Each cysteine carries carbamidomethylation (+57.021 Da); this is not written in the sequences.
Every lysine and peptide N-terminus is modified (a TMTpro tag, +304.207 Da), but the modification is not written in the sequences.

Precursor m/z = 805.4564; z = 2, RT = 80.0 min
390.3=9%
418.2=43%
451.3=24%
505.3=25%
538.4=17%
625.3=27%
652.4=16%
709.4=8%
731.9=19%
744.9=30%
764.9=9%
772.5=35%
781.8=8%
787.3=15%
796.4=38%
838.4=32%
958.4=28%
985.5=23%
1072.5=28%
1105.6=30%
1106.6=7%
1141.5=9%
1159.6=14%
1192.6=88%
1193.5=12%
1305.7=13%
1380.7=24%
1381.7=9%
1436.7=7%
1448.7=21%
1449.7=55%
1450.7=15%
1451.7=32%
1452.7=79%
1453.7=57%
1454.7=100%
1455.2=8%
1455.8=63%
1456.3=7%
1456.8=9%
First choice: LSFGEFSSK
Estimated confidence: near certain
Mass error: -1.6 ppm
Bonds covered: 8 of 8
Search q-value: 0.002
Species: Streptomyces formicae
Observed mass: 1608.898 Da
Cleavage: one end was not made by the enzyme
Fragment matches:
- 390.3: a1
- 418.2: b1
- 451.3: y1
- 505.3: b2
- 538.4: y2
- 625.3: y3
- 652.4: b3
- 709.4: b4
- 772.5: y4
- 796.4: precursor-H2O²⁺
- 838.4: b5
- 958.4: y6
- 985.5: b6
- 1072.5: b7
- 1105.6: y7
- 1106.6: y7 M+1
- 1141.5: b8-H2O
- 1159.6: b8
- 1192.6: y8
- 1193.5: y8 M+1

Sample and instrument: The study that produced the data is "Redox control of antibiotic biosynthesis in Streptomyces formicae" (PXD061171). Material from Streptomyces formicae was analysed. Recorded for this sample: material: whole-cell biomass; medium: SFM agar; time: 5 days growth. The sample was digested using trypsin. Acquisition details: instrument Orbitrap Eclipse, fragmentation CID. Fragments were measured at unit resolution, so match them within 0.5 m/z.